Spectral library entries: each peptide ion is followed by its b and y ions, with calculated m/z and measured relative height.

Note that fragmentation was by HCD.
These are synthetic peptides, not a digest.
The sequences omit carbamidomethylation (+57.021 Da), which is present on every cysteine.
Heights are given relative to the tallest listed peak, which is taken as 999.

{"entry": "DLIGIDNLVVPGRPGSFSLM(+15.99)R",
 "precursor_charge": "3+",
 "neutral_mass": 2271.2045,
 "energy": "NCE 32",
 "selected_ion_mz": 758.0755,
 "mz_array": [175.119,229.118,342.202,399.224,512.308,562.287,610.814,660.348,709.882,766.424,823.446,854.462,880.959,910.445,937.501,966.012,1022.554],
 "intensity_array": [60,639,110,320,50,30,649,410,599,100,320,100,599,40,130,999,130],
 "annotation": ["y1","b2","b3","b4","b5","y10++","y11++","y12++","y13++","y14++","y15++","b8","y16++","y8","y17++","y18++","y19++"]}

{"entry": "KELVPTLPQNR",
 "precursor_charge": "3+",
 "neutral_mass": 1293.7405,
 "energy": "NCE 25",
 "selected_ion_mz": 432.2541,
 "mz_array": [175.119,257.640,258.145,284.179,289.162,314.182,334.703,371.229,413.233,417.220,470.297,514.273,567.350,627.357,668.398,728.405,781.482],
 "intensity_array": [10,579,120,10,20,30,20,20,30,70,150,999,10,40,290,20,110],
 "annotation": ["y1","y4++","b2","b5++","y2","y5++","b6++","b3","y7++","y3","b4","y4","b5","y5","b6","y6","b7"]}

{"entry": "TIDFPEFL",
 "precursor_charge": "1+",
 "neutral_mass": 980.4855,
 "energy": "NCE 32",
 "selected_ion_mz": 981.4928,
 "mz_array": [132.102,215.139,279.170,330.166,408.213,477.234,505.266,574.287,652.334,703.330],
 "intensity_array": [90,350,549,999,60,70,809,40,90,60],
 "annotation": ["y1","b2","y2","b3","y3","b4","y4","b5","y5","b6"]}

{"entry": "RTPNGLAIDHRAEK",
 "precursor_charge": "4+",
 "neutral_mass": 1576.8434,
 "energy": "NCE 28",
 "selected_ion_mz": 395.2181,
 "mz_array": [147.113,235.130,258.156,263.640,290.159,313.838,320.680,347.193,351.533,355.209,370.540,378.193,434.735,469.252,470.254,503.294,526.273,526.796,555.307,639.357,640.353,710.394,755.379,868.464,939.501],
 "intensity_array": [90,40,250,60,20,70,400,30,10,20,10,240,300,80,999,40,519,80,120,40,160,20,180,20,20],
 "annotation": ["y1","b4++","b2","b5++","y7+++","y8+++","y5++","y3","y9+++","b3","y10+++","y6++","y7++","b4","y8++","y4","b5","y9++","y10++","b6","y5","b7","y6","y7","y8"]}

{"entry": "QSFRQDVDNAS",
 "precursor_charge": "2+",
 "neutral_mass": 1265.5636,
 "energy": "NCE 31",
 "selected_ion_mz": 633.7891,
 "mz_array": [106.050,177.087,216.098,381.680,488.728,545.749,581.268,762.353,861.421,976.448,1090.491],
 "intensity_array": [200,363,127,127,581,745,599,836,690,999,509],
 "annotation": ["y1","y2","b2","b6++","b8++","b9++","b10++","b6","b7","b8","b9"]}

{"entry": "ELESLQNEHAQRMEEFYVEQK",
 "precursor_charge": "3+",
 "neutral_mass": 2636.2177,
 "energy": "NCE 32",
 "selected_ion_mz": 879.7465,
 "mz_array": [147.113,243.134,275.171,372.177,404.214,459.209,503.282,572.293,666.346,679.824,743.853,779.372,783.870,813.414,847.901,848.391,912.423,912.913,942.457,943.437,969.444,986.447,1033.473,1067.979,1071.499,1090.016,1133.531,1182.034,1198.053,1202.540,1254.595,1279.591,1486.699,1695.776],
 "intensity_array": [569,999,719,300,500,140,390,90,210,200,120,500,90,140,539,689,290,420,130,170,919,280,719,190,60,450,879,190,769,90,70,60,50,80],
 "annotation": ["y1","b2","y2","b3","y3","b4","y4","b5","y5","y10++","y11++","y12++","b13++","y6","y13++","b14++","y14++","b15++","y7","b8","y15++","b16++","y16++","b17++","y8","y17++","y18++","b19++","y19++","y9","y20++","b11","y11","b14"]}

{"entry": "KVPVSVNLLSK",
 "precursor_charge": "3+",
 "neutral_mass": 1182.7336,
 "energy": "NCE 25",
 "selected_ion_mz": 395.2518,
 "mz_array": [147.113,228.171,230.660,234.145,256.166,287.682,325.223,337.216,347.229,380.732,424.292,460.313,478.792,511.324,574.356,610.392,673.424,724.435,760.456,837.519],
 "intensity_array": [200,90,10,350,40,40,130,50,390,10,260,310,40,490,999,130,170,160,200,30],
 "annotation": ["y1","b2","y4++","y2","b5++","y5++","b3","y6++","y3","y7++","b4","y4","y9++","b5","y5","b6","y6","b7","y7","b8"]}

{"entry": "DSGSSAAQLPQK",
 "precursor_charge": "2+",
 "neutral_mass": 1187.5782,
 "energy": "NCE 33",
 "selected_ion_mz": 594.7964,
 "mz_array": [147.113,203.066,260.088,275.171,347.120,372.224,434.152,485.308,505.189,576.226,613.367,684.404,704.285,755.441,817.369,842.473,929.505,986.527],
 "intensity_array": [50,150,50,50,50,999,10,210,30,20,110,320,10,240,10,250,80,100],
 "annotation": ["y1","b2","b3","y2","b4","y3","b5","y4","b6","b7","y5","y6","b8","y7","b9","y8","y9","y10"]}

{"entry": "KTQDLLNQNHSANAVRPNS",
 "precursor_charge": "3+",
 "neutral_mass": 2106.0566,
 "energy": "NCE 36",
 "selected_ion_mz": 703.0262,
 "mz_array": [106.050,230.150,317.146,322.180,358.208,471.256,473.247,526.765,572.315,583.787,586.320,596.807,640.323,643.352,647.816,699.404,704.837,732.863,757.395,761.379,768.382,813.446,817.916,828.432,875.435,915.464,939.464,941.505,989.988,1052.523,1055.548,1166.566,1294.625,1408.668],
 "intensity_array": [50,150,300,25,25,50,425,175,175,75,150,100,50,250,25,100,200,50,350,175,50,100,200,700,225,999,50,75,275,300,100,125,50,75],
 "annotation": ["y1","b2","y3","y6++","b3","b8++","y4","y10++","y5","y11++","b5","b10++","b11++","y6","y12++","b6","y13++","b13++","y7","y14++","b14++","b7","b15++","y8","y16++","y9","y17++","b8","y18++","y10","b9","y11","y12","y13"]}

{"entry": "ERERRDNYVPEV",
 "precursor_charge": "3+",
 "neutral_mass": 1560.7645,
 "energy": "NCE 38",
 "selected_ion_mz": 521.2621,
 "mz_array": [118.086,247.129,286.151,344.182,364.202,415.194,421.715,478.736,560.268,571.295,609.802,658.329,722.850],
 "intensity_array": [459,65,65,508,180,82,164,246,982,49,999,82,328],
 "annotation": ["y1","y2","b2","y3","b5++","b3","b6++","b7++","b8++","b4","b9++","b10++","b11++"]}